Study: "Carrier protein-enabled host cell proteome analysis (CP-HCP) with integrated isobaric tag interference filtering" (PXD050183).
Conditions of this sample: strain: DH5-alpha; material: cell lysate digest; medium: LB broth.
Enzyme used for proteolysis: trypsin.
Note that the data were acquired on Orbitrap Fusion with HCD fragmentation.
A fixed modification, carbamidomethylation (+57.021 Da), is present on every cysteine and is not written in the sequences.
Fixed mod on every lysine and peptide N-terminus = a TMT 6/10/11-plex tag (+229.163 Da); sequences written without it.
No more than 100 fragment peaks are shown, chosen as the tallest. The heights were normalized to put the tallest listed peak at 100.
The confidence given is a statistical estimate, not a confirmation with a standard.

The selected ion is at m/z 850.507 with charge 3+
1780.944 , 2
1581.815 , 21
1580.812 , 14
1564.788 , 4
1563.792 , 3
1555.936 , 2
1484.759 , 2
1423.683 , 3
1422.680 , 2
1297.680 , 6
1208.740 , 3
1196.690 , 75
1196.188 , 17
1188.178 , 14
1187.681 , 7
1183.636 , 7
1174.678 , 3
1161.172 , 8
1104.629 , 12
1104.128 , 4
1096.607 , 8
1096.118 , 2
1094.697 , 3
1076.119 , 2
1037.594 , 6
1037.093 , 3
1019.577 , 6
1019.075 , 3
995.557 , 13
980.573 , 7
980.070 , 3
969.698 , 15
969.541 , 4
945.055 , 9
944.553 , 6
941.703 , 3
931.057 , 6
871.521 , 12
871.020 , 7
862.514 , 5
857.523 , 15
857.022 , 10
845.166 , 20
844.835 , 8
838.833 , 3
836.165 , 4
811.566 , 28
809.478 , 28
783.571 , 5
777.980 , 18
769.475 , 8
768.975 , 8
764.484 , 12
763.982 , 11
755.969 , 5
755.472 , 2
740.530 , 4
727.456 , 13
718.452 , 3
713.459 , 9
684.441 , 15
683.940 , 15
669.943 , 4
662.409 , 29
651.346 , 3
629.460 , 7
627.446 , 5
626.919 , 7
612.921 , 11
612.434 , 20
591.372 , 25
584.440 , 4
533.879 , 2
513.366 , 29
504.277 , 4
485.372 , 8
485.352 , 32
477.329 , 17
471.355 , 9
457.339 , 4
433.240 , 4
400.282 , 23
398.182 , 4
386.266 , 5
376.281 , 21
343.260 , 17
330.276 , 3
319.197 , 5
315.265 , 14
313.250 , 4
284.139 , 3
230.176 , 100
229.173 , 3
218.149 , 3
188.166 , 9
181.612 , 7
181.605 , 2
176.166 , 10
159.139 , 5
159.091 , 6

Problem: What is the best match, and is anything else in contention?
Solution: LGIVKPWNSTWFANTK - 99%

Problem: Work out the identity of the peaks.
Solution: b5++ (485.35), b3 (513.37), y4 (662.41), y5 (809.48), y3 (591.37), b2 (400.28), y1 (376.28), y11 13C (1581.82), b4 (612.43), precursor-NH3+++ 13C (845.17), b10++ (777.98), y2 (477.33), b1 (343.26), b8++ 13C (684.44), b8++ (683.94), b5 (969.70), a1 (315.27), y11 (1580.81), b9++ (727.46), y6 (995.56), b11++ 13C (871.52), b12++ 13C (945.06), b10-NH3++ (769.48), precursor-NH3+++ (844.84), y7 (1096.61), b10-H2O++ (768.98), a3 (485.37), b11++ (871.02), y8 (1183.64), b7++ (626.92), y13++ 13C (1019.58), y9 (1297.68), Imm-W (159.09), b12++ (944.55), b14++ 13C (1037.59), int. GIVK (627.45), b11-NH3++ (862.51), y15++ (1104.13), int. VK (457.34), a4 (584.44), y11-NH3 13C (1564.79), y12++ (969.54), a5 (941.70), y13++ (1019.08), int. PW (284.14), b9-H2O++ (718.45), b14++ (1037.09), b13++ (980.07), y11-NH3 (1563.79), b6++ (533.88)

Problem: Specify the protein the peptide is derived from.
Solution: Small ribosomal subunit protein uS3 (rpsC, P0A7V5), residues 12 to 27.

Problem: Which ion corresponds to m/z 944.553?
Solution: At m/z 944.553 the ion is b12++, which denotes the first 12 residues (LGIVKPWNSTWF), charge 2+.

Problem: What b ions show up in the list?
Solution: b1, b2, b3, b4, b5, b6, b7, b8, b9, b10, b11, b12, b13 and b14.